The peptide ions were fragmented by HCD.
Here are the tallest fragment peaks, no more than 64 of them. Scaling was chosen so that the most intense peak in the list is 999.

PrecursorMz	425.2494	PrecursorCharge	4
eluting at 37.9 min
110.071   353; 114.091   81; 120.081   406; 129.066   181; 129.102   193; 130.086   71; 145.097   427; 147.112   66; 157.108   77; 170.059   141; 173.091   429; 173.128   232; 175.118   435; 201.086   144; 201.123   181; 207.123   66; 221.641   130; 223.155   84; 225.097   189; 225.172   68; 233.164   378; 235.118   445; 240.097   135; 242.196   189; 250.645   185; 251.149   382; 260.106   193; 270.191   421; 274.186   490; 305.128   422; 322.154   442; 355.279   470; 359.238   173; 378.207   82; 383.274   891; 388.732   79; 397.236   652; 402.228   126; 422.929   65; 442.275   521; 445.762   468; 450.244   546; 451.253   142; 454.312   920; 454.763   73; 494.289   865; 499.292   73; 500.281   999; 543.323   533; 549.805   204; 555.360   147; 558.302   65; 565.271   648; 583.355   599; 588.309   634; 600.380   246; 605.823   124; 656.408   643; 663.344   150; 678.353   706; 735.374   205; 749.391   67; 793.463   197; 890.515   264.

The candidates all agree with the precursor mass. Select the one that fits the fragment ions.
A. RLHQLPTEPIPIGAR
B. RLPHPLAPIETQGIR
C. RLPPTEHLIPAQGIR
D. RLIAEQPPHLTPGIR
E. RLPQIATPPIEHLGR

Candidate D: RLIAEQPPHLTPGIR. Matches (b and y ions) = 2 for A, 3 for B, 2 for C, 14 for D and 2 for E.

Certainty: very strong, 99%
Peak identities:
H immonium	110.07
y1-18	157.11
int AE-28	173.09
y1	175.12
int AE	201.09
int PH-28	207.12
y4^2	221.64
int HL-28	223.16
int PH	235.12
a2	242.20
int HL	251.15
b2	270.19
a3	355.28
b3	383.27
y7^2	397.24
y4	442.28
y8^2	445.76
b4	454.31
y9^2	494.29
y5	543.32
y10-17^2	549.81
a5	555.36
b5	583.36
y6	656.41
y7	793.46
y8	890.52